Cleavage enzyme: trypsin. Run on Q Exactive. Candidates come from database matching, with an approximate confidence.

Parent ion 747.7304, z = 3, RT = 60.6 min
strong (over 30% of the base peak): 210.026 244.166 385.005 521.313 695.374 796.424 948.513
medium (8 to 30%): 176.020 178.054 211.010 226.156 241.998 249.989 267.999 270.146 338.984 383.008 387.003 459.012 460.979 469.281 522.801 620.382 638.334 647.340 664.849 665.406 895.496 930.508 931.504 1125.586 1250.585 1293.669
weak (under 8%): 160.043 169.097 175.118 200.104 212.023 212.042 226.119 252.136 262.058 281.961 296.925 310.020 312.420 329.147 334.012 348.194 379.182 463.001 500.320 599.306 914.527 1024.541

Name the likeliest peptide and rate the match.
QAEPKPTPVPATEVTPEPQPK
Conf.: confident, 99%

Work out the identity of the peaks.
b(2) at 200.104, y(2)-H2O at 226.156, y(2) at 244.166, int. PAT-H2O at 252.136, int. PAT at 270.146, b(3) at 329.147, y(6)^2+ at 348.194, y(4) at 469.281, int. PKPTP at 521.313, int. PATEVT at 599.306, int. PKPTPV at 620.382, y(12)-H2O^2+ at 638.334, y(12)^2+ at 647.340, b(13)-H2O^2+ at 664.849, y(6) at 695.374, y(7) at 796.424, y(8) at 895.496, b(9)-H2O at 930.508, b(9)-NH3 at 931.504, b(9) at 948.513, y(9) at 1024.541, y(10) at 1125.586, y(12) at 1293.669

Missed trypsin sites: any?
No site was missed.

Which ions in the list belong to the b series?
b2, b3 and b9.

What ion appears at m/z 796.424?
The annotation at m/z 796.424 is y(7), which stands for the last 7 residues (TPEPQPK), charge 1+.

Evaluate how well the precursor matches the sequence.
m/z calculated: 747.7302. Resulting error: +0.2 ppm.